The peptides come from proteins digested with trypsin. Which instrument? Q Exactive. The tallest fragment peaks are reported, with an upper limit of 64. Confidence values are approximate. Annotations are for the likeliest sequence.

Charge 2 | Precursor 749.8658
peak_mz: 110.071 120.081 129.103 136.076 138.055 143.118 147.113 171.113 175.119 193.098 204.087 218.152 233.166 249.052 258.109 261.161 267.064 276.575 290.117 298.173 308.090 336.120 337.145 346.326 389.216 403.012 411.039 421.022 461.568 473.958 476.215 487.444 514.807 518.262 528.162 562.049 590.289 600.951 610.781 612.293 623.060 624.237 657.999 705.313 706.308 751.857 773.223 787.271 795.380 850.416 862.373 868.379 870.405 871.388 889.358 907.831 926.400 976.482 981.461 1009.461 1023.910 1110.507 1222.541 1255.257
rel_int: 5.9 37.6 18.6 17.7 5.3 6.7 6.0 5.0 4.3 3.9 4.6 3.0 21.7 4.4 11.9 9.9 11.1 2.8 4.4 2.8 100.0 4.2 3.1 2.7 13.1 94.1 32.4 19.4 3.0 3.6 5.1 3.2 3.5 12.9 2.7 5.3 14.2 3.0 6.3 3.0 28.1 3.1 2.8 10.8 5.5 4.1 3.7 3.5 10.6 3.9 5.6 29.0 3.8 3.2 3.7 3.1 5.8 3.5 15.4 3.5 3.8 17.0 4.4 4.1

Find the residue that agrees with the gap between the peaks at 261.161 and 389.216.
The spacing comes out at 128.055. That corresponds to glutamine (Q), residue mass 128.059.

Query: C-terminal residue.
K, lysine.

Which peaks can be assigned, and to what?
Imm-F (120.08), y7 (868.38), a2 (233.17), y1-H2O (129.10), Imm-Y (136.08), b9 (1110.51), y8 (981.46), y5 (590.29), b3 (389.22), b4 (518.26), y6 (705.31), b2 (261.16), y10-H2O++ (610.78), y1 (147.11)

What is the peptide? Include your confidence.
{"FLQEIYDSNNQK": "almost certain"}

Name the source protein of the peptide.
Fibrinogen gamma chain (FGG, A0A5F9CEA5, Oryctolagus cuniculus), residues 135 to 146.

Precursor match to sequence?
m/z calculated: 749.8623. Resulting error: +4.7 ppm.

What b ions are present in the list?
b2, b3, b4 and b9.

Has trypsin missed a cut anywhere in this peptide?
Missed cleavages: none.